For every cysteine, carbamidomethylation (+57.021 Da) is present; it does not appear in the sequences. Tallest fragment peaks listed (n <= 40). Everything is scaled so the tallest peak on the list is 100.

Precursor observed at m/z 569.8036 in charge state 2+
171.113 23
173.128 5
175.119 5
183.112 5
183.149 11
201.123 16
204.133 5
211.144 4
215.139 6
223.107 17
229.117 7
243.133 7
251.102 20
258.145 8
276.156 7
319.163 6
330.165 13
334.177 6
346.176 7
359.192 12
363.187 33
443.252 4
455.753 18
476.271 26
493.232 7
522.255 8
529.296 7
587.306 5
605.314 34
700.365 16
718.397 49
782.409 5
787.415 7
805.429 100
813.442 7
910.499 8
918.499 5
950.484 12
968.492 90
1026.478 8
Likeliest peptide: GIYSLELSEK [0.99]
PTMs: none; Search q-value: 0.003; Species: Aquifex aeolicus; Measured neutral mass: 1137.593 Da; Order taken from the database: G1-I2, E9-K10
Fragment matches:
171.113 23 b2+
173.128 5 int SL-CO
175.119 5 n/a
183.112 5 int SL-H2O
183.149 11 n/a
201.123 16 int SL
204.133 5 n/a
211.144 4 n/a
215.139 6 int LE-CO
223.107 17 int YS-CO
229.117 7 n/a
243.133 7 int LE
251.102 20 int YS
258.145 8 y2-H2O+
276.156 7 y2+
319.163 6 n/a
330.165 13 int SLE
334.177 6 b3+
346.176 7 n/a
359.192 12 n/a
363.187 33 y3+
443.252 4 int SLEL
455.753 18 n/a
476.271 26 y4+
493.232 7 int YSLE
522.255 8 n/a
529.296 7 n/a
587.306 5 y5-H2O+
605.314 34 y5+
700.365 16 n/a
718.397 49 y6+
782.409 5 n/a
787.415 7 y7-H2O+
805.429 100 y7+
813.442 7 n/a
910.499 8 n/a
918.499 5 n/a
950.484 12 y8-H2O+
968.492 90 y8+
1026.478 8 n/a

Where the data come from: The sample derives from Aquifex aeolicus. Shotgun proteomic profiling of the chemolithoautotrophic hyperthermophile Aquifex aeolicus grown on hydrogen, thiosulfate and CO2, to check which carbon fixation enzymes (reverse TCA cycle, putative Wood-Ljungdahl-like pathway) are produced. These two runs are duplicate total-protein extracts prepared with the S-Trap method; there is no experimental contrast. Sample details: strain: VF5; material: cells; medium: SME mineral medium with thiosulfate under H2/CO2; time: late exponential phase; extract: total protein extract (5% SDS), S-Trap digestion. Peptides were produced with trypsin as the protease. Spectra were recorded on Q Exactive using HCD fragmentation.